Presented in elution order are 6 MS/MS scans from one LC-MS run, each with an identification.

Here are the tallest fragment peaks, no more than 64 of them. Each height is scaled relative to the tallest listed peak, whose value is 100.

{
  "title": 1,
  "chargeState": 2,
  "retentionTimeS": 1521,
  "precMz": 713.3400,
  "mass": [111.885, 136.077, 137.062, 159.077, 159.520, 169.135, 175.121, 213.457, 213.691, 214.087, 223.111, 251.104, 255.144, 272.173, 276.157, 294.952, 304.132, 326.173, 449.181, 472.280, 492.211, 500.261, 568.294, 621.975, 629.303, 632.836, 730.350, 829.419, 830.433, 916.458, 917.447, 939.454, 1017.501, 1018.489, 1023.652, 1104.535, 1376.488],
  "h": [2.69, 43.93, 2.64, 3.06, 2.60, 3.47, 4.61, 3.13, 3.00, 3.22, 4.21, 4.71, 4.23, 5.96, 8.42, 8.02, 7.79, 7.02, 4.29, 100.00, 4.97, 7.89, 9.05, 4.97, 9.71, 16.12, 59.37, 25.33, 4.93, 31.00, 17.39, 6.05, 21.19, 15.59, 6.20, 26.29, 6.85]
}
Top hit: ASYSTSVTENNPR - 0.99
Ions assigned: y1 (175.121); y2 (272.173); y4 (500.261); y5 (629.303); y6 (730.350); y7 (829.419); y8 (916.458); y9 (1017.501); y10 (1104.535); b2 (159.077); y2-NH3 (255.144); b3-H2O (304.132); b5-H2O (492.211); SY internal (251.104); immonium Y (136.077)

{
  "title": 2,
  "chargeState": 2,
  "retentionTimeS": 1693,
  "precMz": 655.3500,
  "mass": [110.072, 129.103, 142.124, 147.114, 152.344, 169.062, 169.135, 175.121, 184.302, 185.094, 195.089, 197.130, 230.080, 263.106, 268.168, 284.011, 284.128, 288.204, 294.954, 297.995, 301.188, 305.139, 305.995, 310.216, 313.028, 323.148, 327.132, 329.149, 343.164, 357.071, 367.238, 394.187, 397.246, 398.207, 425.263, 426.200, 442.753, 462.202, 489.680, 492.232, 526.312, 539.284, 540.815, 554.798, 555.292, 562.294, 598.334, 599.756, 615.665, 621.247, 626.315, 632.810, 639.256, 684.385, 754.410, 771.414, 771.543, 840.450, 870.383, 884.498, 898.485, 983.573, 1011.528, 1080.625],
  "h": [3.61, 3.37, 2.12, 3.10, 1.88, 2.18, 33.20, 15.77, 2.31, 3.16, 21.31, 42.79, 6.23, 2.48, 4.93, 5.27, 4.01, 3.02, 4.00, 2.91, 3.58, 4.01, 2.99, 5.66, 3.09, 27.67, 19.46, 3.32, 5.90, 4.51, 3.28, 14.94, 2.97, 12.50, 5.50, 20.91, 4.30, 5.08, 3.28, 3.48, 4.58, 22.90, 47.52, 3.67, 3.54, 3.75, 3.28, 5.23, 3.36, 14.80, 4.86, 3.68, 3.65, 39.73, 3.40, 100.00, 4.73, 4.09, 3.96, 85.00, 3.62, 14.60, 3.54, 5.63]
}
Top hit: GGDPVLSGTTHIR - 0.99
Ions assigned: y1 (175.121); y2 (288.204); y3 (425.263); y4 (526.312); y6 (684.385); y7 (771.414); y8 (884.498); y8++ (442.753); y9 (983.573); y10 (1080.625); y10++ (540.815); y11++ (598.334); b3 (230.080); b4 (327.132); b5 (426.200); b6 (539.284); b7 (626.315); a5 (398.207); PV-CO internal (169.135); PV internal (197.130); PVL internal (310.216); PVLS internal (397.246); immonium H (110.072)

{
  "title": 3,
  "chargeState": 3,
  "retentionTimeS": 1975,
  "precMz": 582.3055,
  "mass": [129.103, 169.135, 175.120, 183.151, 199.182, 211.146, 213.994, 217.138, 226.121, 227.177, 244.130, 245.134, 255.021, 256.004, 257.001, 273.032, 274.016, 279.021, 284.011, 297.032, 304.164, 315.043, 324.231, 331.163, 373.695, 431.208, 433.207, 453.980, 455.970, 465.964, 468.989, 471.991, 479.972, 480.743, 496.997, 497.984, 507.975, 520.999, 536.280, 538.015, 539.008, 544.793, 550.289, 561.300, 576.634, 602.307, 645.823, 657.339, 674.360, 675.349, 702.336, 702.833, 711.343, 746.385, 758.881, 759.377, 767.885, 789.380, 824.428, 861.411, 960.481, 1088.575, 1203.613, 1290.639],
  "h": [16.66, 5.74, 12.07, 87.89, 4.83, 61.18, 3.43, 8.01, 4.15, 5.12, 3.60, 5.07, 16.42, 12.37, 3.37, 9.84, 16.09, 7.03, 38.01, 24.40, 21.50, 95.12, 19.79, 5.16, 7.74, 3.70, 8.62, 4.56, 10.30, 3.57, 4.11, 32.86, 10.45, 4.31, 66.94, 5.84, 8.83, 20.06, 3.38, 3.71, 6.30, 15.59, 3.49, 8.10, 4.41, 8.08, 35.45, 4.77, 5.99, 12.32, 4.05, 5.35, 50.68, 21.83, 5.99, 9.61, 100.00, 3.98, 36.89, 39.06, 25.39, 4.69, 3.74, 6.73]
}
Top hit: PLLMSDKVDANKEER - 0.99
Ions assigned: y1 (175.120); y2 (304.164); y3 (433.207); y4 (561.300); y5 (675.349); y6 (746.385); y6++ (373.695); y7 (861.411); y7++ (431.208); y8 (960.481); y8++ (480.743); y9 (1088.575); y9++ (544.793); y10 (1203.613); y10++ (602.307); y11 (1290.639); y11++ (645.823); y12++ (711.343); y13++ (767.885); y14++ (824.428); b2 (211.146); b3 (324.231); y9-NH3++ (536.280); y12-H2O++ (702.336); y12-NH3++ (702.833); y13-H2O++ (758.881); y13-NH3++ (759.377); a2 (183.151); precursor-NH3+++ (576.634); LL-CO internal (199.182); LM-CO internal (217.138); LL internal (227.177); DK internal (244.130); LM internal (245.134); SDK internal (331.163)

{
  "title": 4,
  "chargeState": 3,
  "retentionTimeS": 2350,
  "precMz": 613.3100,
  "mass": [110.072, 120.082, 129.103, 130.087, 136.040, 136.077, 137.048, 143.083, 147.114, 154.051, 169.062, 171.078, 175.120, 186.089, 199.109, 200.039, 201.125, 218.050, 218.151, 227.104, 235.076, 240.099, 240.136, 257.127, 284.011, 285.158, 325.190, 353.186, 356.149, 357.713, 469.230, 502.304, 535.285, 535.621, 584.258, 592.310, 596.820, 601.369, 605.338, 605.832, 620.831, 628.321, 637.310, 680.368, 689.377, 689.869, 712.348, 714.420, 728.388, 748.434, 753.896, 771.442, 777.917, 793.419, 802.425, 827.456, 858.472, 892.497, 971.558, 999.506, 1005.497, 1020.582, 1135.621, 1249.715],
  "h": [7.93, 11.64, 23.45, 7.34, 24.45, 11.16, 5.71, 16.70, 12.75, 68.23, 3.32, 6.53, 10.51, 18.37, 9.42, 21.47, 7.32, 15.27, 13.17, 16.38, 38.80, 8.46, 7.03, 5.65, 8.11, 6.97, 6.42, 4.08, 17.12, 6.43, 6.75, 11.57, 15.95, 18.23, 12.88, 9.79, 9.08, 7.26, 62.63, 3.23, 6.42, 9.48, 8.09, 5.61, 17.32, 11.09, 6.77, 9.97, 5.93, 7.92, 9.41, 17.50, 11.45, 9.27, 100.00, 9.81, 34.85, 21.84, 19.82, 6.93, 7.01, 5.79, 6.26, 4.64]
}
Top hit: SM[Oxidation]PEELDKGSFVGNIAK - 0.99
Ions assigned: y1 (147.114); y2 (218.151); y5 (502.304); y6 (601.369); y7 (748.434); y9 (892.497); y10 (1020.582); y11 (1135.621); y13++ (689.377); y14++ (753.896); y15++ (802.425); y15+++ (535.285); b2 (235.076); y1-H2O (129.103); y1-NH3 (130.087); y2-NH3 (201.125); y13-H2O++ (680.368); y15-H2O++ (793.419); b2-CH4SO (171.078); GNI internal (285.158); PEE internal (356.149); PEEL internal (469.230); PEELD internal (584.258); immonium F (120.082); y15+++ iso1 (535.621)

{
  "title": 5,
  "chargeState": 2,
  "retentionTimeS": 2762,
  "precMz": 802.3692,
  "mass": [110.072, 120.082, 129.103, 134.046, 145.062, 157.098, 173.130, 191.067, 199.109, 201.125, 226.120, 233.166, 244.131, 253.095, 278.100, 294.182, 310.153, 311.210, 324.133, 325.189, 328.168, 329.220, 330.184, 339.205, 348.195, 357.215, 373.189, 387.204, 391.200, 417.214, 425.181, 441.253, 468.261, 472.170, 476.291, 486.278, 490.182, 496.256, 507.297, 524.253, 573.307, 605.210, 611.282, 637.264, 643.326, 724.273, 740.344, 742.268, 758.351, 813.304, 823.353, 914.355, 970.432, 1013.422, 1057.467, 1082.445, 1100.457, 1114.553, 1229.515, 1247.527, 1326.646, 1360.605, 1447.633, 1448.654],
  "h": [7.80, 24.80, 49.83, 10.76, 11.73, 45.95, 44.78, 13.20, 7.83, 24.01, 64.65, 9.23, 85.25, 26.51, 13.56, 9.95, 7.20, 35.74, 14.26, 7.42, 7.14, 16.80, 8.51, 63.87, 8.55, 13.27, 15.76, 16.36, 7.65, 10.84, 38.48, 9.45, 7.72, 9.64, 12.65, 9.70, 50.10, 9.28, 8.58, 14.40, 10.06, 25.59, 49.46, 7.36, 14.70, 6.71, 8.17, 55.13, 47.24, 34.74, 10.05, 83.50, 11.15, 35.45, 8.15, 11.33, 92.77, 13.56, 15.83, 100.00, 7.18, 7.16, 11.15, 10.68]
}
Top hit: GVSIFSVTAHDPDSGD - 0.99
Ions assigned: y1 (134.046); y2 (191.067); y3 (278.100); y5 (490.182); y6 (605.210); y7 (742.268); y8 (813.304); y9 (914.355); y10 (1013.422); y11 (1100.457); y12 (1247.527); y13 (1360.605); y14 (1447.633); b2 (157.098); b3 (244.131); b4 (357.215); b11 (1114.553); b13 (1326.646); y5-H2O (472.170); y11-H2O (1082.445); y12-H2O (1229.515); b3-H2O (226.120); b4-H2O (339.205); b5-H2O (486.278); b6-H2O (573.307); a2 (129.103); a4 (329.220); SG internal (145.062); SI-CO internal (173.130); SI internal (201.125); HD internal (253.095); TAH internal (310.153); AHD internal (324.133); SIF-H2O internal (330.184); SIF internal (348.195); TAHD internal (425.181); immonium H (110.072); immonium F (120.082)

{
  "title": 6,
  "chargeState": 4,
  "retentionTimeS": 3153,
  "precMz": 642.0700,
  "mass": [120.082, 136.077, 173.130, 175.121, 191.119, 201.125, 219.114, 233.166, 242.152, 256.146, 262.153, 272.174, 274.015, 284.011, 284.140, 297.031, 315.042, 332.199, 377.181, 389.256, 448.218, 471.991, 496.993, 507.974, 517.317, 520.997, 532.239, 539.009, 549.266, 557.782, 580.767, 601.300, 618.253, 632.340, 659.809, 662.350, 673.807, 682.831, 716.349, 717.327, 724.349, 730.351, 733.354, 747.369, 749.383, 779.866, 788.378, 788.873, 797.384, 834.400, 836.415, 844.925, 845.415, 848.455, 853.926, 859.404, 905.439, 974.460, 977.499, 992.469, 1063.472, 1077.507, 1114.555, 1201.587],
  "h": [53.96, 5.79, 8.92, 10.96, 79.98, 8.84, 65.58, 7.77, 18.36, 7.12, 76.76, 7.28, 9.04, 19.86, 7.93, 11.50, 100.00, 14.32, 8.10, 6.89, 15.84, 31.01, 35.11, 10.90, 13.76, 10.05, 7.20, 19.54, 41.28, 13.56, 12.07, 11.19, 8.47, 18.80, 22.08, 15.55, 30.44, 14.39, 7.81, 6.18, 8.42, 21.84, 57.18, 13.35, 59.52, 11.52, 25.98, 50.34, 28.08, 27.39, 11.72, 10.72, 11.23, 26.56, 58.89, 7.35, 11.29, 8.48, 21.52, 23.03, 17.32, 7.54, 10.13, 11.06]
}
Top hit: [Carbamyl]-GVEGVRAFLQTYSHEVSLTADSR - 0.90
Ions assigned: y1 (175.121); y2 (262.153); y3 (377.181); y4 (448.218); y5 (549.266); y6 (662.350); y7 (749.383); y8 (848.455); y9 (977.499); y10 (1114.555); y10++ (557.782); y11 (1201.587); y11++ (601.300); y12++ (682.831); y13++ (733.354); y14++ (797.384); y15++ (853.926); y5-NH3 (532.239); y13-H2O++ (724.349); y14-H2O++ (788.378); y14-NH3++ (788.873); y15-H2O++ (844.925); y15-NH3++ (845.415); SL-CO internal (173.130); AF-CO internal (191.119); SL internal (201.125); AF internal (219.114); LQ internal (242.152); AFL internal (332.199); immonium F (120.082); immonium Y (136.077)

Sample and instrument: This sample is of Homo sapiens origin. Fragmentation was done with HCD.